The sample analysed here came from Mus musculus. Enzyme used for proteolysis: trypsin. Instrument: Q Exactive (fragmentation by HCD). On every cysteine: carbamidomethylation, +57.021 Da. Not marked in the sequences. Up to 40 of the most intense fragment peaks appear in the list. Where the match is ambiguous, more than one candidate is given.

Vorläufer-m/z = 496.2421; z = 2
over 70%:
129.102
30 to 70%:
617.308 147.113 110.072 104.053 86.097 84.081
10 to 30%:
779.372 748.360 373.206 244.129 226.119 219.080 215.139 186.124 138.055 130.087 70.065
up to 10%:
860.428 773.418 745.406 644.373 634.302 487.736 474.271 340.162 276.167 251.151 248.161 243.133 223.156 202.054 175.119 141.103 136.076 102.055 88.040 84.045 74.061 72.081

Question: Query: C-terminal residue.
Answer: Lysine, K.

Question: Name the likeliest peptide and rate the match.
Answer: MDKPQNMK (prob. 98%)

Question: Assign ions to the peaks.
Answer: {"129.102": "y1-H2O", "617.308": "y5", "84.081": "Imm-K-NH3", "104.053": "Imm-M", "147.113": "y1", "130.087": "y1-NH3", "219.080": "a2", "373.206": "y6^2", "70.065": "Imm-P", "860.428": "y7", "88.040": "Imm-D", "745.406": "y6", "340.162": "int PQN", "84.045": "Imm-Q-NH3"}

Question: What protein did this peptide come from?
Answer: Calcium-dependent secretion activator 1 (Cadps, Q80TJ1), residues 514 to 521.

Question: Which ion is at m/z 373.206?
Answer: The peak at m/z 373.206 is the ion y6^2, which here means the last 6 residues (KPQNMK), charge 2+.

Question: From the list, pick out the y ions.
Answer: y1, y5, y6 and y7.